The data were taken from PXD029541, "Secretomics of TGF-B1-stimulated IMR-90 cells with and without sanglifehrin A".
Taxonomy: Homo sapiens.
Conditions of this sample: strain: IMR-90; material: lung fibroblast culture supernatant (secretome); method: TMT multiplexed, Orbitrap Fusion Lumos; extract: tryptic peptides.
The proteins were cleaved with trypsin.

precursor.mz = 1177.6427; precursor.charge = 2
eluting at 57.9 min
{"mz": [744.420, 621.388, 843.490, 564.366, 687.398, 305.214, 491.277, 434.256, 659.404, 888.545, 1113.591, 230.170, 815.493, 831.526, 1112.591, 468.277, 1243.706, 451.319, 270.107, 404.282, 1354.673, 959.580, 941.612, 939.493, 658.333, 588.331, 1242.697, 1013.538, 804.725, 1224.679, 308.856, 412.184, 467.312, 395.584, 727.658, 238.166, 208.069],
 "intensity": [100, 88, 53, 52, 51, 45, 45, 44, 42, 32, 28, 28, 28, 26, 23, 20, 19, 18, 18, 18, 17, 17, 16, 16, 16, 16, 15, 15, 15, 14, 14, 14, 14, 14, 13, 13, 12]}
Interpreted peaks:
- 451.319: y1
- 564.366: y2
- 621.388: y3
- 831.526: y5
- 888.545: y6
- 959.580: y7
- 1242.697: y10
- 434.256: b1
- 491.277: b2
- 588.331: b3
- 687.398: b4
- 744.420: b5
- 843.490: b6
- 1112.591: b9
- 1224.679: y10-H2O
- 659.404: a4
- 815.493: a6
- 270.107: int(PGD)
- 412.184: int(PGEAG)
- 305.214: intact tag
- 1113.591: b9 13C
- 1243.706: y10 13C
Putative peptide: [TMTpro]-EGPVGVPGDPGEAGPIGP[Oxidation]K[TMTpro] [good]
Formula: C92[13C]14H170N22[15N]4O33; Monoisotopic mass: 2353.2775 Da; Precursor mass error: -2.8 ppm; Explained intensity: 77%; Backbone bonds with an ion: 13 of 18; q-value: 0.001; Order taken from the database: P7-D9, P10-E12, P15-I16